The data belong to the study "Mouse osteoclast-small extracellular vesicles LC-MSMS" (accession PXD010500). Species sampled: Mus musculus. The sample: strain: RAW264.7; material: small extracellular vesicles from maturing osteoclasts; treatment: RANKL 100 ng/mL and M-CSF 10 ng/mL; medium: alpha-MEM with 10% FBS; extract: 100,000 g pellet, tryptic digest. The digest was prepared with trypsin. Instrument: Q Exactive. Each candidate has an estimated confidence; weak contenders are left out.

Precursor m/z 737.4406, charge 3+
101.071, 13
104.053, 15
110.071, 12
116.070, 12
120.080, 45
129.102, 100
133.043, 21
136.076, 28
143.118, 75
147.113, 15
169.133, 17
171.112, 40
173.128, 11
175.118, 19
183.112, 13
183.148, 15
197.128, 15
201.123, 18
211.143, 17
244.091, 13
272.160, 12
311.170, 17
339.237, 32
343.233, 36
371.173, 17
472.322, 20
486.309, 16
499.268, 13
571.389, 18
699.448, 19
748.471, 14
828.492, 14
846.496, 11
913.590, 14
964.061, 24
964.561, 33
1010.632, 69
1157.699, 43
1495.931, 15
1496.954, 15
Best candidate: GLISALC[+57.0215]PLKFPTLQVLALR (99%)
Mods: carbamidomethylation on C7
Elemental formula: C103H176N26O25S
Backbone bonds with an ion: 10 of 19
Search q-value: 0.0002
From protein: Monocyte differentiation antigen CD14 (Cd14, P10810)
Protein positions: 207-226
Observed mass: 2209.300 Da
Annotated peaks:
101.071	imm Q
120.080	imm F
133.043	imm C(cam)
143.118	a2
171.112	b2
173.128	int(IS-CO)
175.118	y1
183.112	int(IS-H2O)
183.148	int(PL-CO)
201.123	int(IS)
211.143	int(PL)
272.160	int(ISA)
339.237	int(PLK)
371.173	int(LC[+57.0215]P)
472.322	y4
486.309	int(PLKF)
499.268	int(C[+57.0215]PLK)
571.389	y5
699.448	y6
748.471	y13++
828.492	y14++
964.061	y17++
964.561	y17++ 13C
1010.632	y9
1157.699	y10
1495.931	y13